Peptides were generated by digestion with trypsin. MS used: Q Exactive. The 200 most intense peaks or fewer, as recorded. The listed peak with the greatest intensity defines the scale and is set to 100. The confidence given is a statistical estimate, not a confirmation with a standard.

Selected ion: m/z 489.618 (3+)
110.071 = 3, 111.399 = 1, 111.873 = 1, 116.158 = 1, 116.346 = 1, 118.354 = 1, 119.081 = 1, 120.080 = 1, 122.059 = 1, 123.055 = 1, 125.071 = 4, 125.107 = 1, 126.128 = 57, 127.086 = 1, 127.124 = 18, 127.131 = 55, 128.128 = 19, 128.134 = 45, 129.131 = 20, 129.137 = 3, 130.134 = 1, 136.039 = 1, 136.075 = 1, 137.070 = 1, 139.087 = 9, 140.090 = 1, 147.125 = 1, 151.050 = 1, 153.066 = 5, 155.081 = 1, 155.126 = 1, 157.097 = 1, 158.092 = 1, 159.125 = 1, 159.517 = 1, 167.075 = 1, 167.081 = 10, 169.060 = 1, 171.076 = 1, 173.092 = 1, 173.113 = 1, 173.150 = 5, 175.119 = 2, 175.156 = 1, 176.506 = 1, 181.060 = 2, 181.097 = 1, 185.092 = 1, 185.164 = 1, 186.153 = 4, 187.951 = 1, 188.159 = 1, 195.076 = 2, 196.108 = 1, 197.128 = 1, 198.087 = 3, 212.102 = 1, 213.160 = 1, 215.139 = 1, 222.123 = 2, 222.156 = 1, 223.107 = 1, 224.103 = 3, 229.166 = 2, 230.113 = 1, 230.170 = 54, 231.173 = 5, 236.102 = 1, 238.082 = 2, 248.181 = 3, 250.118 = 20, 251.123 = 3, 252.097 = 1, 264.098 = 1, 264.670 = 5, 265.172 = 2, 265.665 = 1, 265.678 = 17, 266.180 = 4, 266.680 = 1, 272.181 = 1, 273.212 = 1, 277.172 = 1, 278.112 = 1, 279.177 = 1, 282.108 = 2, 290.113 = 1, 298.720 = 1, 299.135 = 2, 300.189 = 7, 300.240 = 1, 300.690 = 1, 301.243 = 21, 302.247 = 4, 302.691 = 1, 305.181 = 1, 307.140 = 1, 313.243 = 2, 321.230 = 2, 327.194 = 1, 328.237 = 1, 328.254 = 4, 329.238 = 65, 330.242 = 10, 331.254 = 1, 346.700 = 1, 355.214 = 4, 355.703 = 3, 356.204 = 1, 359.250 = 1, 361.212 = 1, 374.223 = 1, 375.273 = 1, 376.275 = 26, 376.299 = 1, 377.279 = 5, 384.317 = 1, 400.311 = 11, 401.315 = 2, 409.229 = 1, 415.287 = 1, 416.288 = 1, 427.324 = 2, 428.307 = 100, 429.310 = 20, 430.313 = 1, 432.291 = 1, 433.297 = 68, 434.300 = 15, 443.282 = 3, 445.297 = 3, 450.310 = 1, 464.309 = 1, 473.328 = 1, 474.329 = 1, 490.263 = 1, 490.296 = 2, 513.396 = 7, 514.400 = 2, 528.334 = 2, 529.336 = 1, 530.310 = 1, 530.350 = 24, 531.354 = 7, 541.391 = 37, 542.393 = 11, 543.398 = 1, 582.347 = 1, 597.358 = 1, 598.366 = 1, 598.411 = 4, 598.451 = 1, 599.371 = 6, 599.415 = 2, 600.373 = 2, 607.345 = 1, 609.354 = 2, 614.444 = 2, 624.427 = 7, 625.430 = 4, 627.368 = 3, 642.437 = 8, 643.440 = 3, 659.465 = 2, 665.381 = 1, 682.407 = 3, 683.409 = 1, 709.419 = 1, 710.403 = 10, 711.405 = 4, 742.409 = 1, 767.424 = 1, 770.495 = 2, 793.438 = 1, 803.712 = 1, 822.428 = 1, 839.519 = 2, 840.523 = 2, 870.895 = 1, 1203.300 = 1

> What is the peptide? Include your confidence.
  (tmt)-VVITQS(ph)PGK(tmt): secure, 99%

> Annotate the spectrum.
| m/z | ion |
|---|---|
| 126.128 | reporter ion |
| 127.086 | int PG-28 |
| 127.124 | reporter ion |
| 127.131 | reporter ion |
| 128.128 | reporter ion |
| 128.134 | reporter ion |
| 129.131 | reporter ion |
| 129.137 | reporter ion |
| 130.134 | reporter ion |
| 155.081 | int PG |
| 185.164 | int VI-28 |
| 197.128 | int IT-18 |
| 212.102 | int TQ-18 |
| 213.160 | int VI |
| 215.139 | int IT |
| 230.113 | int TQ |
| 230.170 | intact tag |
| 231.173 | intact tag isotope |
| 265.678 | y3^2 |
| 266.180 | y3^2 isotope |
| 266.680 | y3^2 2nd isotope |
| 300.189 | y4-98^2 |
| 300.690 | y4-98^2 isotope |
| 301.243 | a1 |
| 302.247 | a1 isotope |
| 329.238 | b1 |
| 330.242 | b1 isotope |
| 359.250 | y1-17 |
| 376.275 | y1 |
| 377.279 | y1 isotope |
| 400.311 | a2 |
| 401.315 | a2 isotope |
| 415.287 | y2-18 |
| 428.307 | b2 |
| 429.310 | b2 isotope |
| 430.313 | b2 2nd isotope |
| 433.297 | y2 |
| 434.300 | y2 isotope |
| 513.396 | a3 |
| 514.400 | a3 isotope |
| 530.350 | y3 |
| 531.354 | y3 isotope |
| 541.391 | b3 |
| 542.393 | b3 isotope |
| 543.398 | b3 2nd isotope |
| 599.371 | y4-98 |
| 600.373 | y4-98 isotope |
| 614.444 | a4 |
| 624.427 | b4-18 |
| 625.430 | b4-18 isotope |
| 642.437 | b4 |
| 643.440 | b4 isotope |
| 770.495 | b5 |
| 839.519 | b6-98 |
| 840.523 | b6-98 isotope |

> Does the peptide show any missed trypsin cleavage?
None.